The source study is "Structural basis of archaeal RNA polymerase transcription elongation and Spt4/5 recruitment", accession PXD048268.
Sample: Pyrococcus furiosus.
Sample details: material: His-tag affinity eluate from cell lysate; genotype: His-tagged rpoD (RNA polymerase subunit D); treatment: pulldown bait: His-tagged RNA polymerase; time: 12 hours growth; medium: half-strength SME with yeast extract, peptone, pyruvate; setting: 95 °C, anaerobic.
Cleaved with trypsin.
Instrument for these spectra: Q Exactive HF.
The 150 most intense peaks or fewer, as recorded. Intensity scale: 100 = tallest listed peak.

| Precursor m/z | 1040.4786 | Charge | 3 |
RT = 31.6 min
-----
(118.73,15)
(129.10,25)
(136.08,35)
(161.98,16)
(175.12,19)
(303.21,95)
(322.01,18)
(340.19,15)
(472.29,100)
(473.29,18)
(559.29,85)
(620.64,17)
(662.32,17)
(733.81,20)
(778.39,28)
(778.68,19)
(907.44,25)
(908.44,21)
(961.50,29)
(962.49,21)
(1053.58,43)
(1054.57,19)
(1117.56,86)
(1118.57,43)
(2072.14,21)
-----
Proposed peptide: KM(+15.99)SAVEVTVPDTYDDDGYPIEGGVM(+15.99)DKR
Probability correct: 90%
Modifications: oxidation on M2 and oxidation on M25
Formula: C132H207N33O50S2
Calculated monoisotopic mass: 3118.4111 Da
Intensity explained: 61%
Order not shown by the fragments: K1-E6, V7-V9, P10-Y18, P19-I20, G22-D26
Peak identities:
- imm Y, 136.08
- y(1), 175.12
- y(2), 303.21
- internal PIE, 340.19
- y(10)++, 559.29
- b(6), 662.32
- y(7), 778.39
- y(8), 907.44
- y(8) 13C, 908.44
- b(9), 961.50
- b(9) 13C, 962.49
- y(10), 1117.56
- y(10) 13C, 1118.57